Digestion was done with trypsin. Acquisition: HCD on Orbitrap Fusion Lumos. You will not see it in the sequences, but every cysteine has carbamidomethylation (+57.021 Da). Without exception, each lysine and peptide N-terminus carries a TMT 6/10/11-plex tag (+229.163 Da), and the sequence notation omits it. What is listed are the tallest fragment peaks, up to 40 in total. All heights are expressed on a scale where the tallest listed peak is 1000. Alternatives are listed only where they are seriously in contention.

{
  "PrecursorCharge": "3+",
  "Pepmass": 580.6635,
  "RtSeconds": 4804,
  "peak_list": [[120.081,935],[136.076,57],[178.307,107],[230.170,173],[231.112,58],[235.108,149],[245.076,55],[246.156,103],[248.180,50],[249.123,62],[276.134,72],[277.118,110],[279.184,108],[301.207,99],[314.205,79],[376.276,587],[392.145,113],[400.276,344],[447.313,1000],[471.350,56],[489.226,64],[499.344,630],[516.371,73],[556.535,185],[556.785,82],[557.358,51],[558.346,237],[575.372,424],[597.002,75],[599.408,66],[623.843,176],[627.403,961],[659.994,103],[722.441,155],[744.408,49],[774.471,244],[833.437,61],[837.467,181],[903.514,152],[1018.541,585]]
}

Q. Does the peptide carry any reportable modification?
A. No, there is none to report.

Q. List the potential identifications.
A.
- AVVQFEDFQAK (very strong)

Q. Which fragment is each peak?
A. 376.276 [y1], 447.313 [y2], 575.372 [y3], 722.441 [y4], 837.467 [y5], 301.207 [b1], 400.276 [b2], 499.344 [b3], 627.403 [b4], 774.471 [b5], 903.514 [b6], 1018.541 [b7], 557.358 [y3-H2O], 558.346 [y3-NH3], 471.350 [a3], 599.408 [a4], 245.076 [int ED], 249.123 [int FE-CO], 276.134 [int QF], 277.118 [int FE], 392.145 [int FED], 120.081 [immonium F], 230.170 [whole tag]

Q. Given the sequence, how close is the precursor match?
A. The deviation from the calculated m/z of 580.6626 is +1.6 ppm.

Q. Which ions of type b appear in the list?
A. b1, b2, b3, b4, b5, b6 and b7.

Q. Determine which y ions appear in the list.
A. y1, y2, y3, y4 and y5.

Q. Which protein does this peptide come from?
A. NAD-dependent malic enzyme 2, mitochondrial (NAD-ME2, Q8L7K9), residues 273 to 283 (other genes whose proteins hold it: 3).